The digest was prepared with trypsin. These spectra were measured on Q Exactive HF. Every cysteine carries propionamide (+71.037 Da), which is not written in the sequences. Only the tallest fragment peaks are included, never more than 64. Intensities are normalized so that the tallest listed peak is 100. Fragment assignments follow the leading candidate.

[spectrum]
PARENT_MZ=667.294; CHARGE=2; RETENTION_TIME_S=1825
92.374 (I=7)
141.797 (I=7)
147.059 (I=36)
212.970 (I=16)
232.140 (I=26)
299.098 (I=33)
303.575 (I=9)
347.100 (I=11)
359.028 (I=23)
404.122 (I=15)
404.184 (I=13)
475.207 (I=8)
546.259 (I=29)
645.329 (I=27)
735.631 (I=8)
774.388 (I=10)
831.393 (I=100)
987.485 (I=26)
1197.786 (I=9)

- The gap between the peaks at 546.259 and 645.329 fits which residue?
  It works out to 99.070, which fits valine (V) (residue mass 99.068).

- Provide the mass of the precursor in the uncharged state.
  1332.573 Da [(m/z − 1.00728) × 2].

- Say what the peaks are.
  y2 232.140
y4 404.184
y6 546.259
y7 645.329
y9 831.393
y11 987.485
b3 347.100
b4 404.122

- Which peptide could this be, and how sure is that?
  DGCGVGEVAAGN(+0.98)GR
Certainty: 98%
Not ruled out: none in contention

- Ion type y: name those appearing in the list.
  y2, y4, y6, y7, y9 and y11.

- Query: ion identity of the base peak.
  The ion y9 gives the peak at m/z 831.393; it corresponds to the last 9 residues (GEVAAGNGR), charge 1+.

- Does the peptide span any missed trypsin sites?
  It has none.